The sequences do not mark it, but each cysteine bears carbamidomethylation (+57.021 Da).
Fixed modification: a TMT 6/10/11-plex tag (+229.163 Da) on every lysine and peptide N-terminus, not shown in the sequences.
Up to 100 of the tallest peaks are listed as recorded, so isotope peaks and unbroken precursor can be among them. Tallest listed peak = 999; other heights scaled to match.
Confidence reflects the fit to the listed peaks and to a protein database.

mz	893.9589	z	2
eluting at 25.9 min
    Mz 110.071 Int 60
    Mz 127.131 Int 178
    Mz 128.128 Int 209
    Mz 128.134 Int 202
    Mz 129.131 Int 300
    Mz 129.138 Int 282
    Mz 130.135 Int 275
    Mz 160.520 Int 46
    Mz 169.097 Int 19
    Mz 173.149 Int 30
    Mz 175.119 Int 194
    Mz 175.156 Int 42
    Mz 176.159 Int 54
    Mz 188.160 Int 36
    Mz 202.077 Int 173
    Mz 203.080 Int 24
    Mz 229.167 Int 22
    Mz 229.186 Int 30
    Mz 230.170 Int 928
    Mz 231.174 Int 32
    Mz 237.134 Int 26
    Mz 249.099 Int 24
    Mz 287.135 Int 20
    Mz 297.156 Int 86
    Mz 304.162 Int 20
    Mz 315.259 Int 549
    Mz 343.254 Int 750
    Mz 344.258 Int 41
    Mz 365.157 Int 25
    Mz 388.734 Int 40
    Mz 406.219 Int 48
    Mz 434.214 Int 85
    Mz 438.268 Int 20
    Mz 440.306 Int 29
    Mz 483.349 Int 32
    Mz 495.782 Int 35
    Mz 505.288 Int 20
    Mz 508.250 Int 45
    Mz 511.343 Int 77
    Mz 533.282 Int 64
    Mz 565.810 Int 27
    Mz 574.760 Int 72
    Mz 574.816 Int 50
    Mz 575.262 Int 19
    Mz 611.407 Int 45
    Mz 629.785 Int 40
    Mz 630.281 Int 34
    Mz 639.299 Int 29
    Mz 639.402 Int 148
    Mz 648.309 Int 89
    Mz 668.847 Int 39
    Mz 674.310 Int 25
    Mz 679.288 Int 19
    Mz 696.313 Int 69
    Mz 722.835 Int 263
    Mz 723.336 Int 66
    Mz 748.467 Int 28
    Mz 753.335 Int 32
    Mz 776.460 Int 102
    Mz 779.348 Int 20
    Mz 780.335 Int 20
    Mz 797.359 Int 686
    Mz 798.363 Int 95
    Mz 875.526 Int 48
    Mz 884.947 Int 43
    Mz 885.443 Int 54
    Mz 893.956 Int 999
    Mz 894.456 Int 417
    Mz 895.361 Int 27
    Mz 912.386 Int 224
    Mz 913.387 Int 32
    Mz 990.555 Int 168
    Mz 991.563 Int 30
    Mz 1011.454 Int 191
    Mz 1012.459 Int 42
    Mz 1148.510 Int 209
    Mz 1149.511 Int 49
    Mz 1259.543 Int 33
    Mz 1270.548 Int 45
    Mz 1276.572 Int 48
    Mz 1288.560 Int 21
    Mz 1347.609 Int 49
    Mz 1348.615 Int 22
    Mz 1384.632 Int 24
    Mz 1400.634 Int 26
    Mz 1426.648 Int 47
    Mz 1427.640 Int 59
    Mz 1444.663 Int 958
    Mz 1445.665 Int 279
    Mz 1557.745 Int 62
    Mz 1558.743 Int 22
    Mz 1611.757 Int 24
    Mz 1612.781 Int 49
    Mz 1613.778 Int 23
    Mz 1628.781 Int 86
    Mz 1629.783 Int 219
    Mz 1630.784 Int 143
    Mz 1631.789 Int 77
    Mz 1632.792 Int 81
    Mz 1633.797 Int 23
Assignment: LPAQHVDTGMGFER
Match confidence: 99%
Could also be: none close
Modified residues: only the fixed ones; Formula: C75[13C]4H124N21[15N]O23S; Calculated monoisotopic mass: 1785.9035 Da; Mass error: -0.1 ppm; Intensity explained: 86%; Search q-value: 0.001
Peaks accounted for:
110.071 → imm(H)
127.131 → reporter ion
128.128 → reporter ion
128.134 → reporter ion
129.131 → reporter ion
129.138 → reporter ion
130.135 → reporter ion
169.097 → internal PA
175.119 → y1
230.170 → cleaved tag
231.174 → cleaved tag 13C
237.134 → internal HV
287.135 → y2-17
297.156 → internal PAQ
304.162 → y2
315.259 → a1
343.254 → b1
344.258 → b1 13C
434.214 → internal PAQH
440.306 → b2
483.349 → a3
495.782 → b7^2+
508.250 → y4
511.343 → b3
533.282 → internal PAQHV
565.810 → b9-18^2+
574.760 → y10^2+
574.816 → b9^2+
575.262 → y10^2+ 13C
611.407 → a4
629.785 → y11-18^2+
630.281 → y11-18^2+ 13C
639.402 → b4
648.309 → internal PAQHVD
668.847 → b11^2+
674.310 → y12^2+
679.288 → y6-17
696.313 → y6
722.835 → y13^2+
723.336 → y13^2+ 13C
748.467 → a5
776.460 → b5
779.348 → y7-18
780.335 → y7-17
797.359 → y7
798.363 → y7 13C
875.526 → b6
884.947 → p-18^2+
885.443 → p-17^2+
893.956 → p^2+
894.456 → p^2+ 13C
912.386 → y8
913.387 → y8 13C
990.555 → b7
991.563 → b7 13C
1011.454 → y9
1012.459 → y9 13C
1148.510 → y10
1149.511 → y10 13C
1259.543 → y11-17
1276.572 → y11
1347.609 → y12
1348.615 → y12 13C
1426.648 → y13-18
1427.640 → y13-17
1444.663 → y13
1445.665 → y13 13C

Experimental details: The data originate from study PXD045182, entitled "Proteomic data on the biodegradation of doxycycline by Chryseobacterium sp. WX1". Sample from Chryseobacterium sp. P567. The sample: strain: WX1; material: cells; time: 24 h; medium: doxycycline degradation medium. Cleavage enzyme: trypsin. How were the spectra acquired? On Orbitrap Exploris 480, using HCD.